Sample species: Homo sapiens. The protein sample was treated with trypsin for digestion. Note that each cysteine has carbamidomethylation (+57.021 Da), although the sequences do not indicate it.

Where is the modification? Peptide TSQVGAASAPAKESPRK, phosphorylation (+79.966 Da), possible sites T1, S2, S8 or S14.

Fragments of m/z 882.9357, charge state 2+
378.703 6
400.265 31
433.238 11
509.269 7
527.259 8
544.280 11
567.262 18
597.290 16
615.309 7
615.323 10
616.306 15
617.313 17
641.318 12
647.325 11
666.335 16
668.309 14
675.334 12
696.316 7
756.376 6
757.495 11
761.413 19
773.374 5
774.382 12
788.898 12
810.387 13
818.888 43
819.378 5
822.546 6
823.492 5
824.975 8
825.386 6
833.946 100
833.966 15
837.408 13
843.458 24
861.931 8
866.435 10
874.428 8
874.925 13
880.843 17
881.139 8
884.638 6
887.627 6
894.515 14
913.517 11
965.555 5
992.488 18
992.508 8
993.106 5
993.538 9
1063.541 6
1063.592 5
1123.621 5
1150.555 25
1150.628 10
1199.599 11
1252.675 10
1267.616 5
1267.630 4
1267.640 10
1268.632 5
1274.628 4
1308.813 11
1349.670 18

y5+ at 696.316, y8+ at 992.488 and y9+ at 1063.541: consistent with S14, not with S8. The ion evidence from y4+ at 567.262, y8+ at 992.488 and y10+ at 1150.555 matches a modified S14 and not a modification on S2. The fragment evidence, y4+ at 567.262, y8+ at 992.488 and y10+ at 1150.555, agrees with S14 but not with T1. The modification is assigned to S14: TSQVGAASAPAKES[+79.9663]PRK.

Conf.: secure
Assignments: 400.265 y3+, 567.262 y4+, 696.316 y5+, 992.488 y8+, 1063.541 y9+, 1150.555 y10+, 1349.670 y13+, 675.334 y13++, 788.898 y15++, 544.280 b6+, 615.309 b7+, 773.374 b9+, 894.515 y8-H3PO4+, 965.555 y9-H3PO4+, 1123.621 y11-H3PO4+, 1274.628 y12-H2O+, 666.335 y13-H2O++, 597.290 b7-H2O+, 1267.630 b14-H3PO4+, 833.946 precursor-H3PO4++, 874.428 precursor-NH3++, 874.925 precursor-NH3++ 13C, 1268.632 b14-H3PO4+ 13C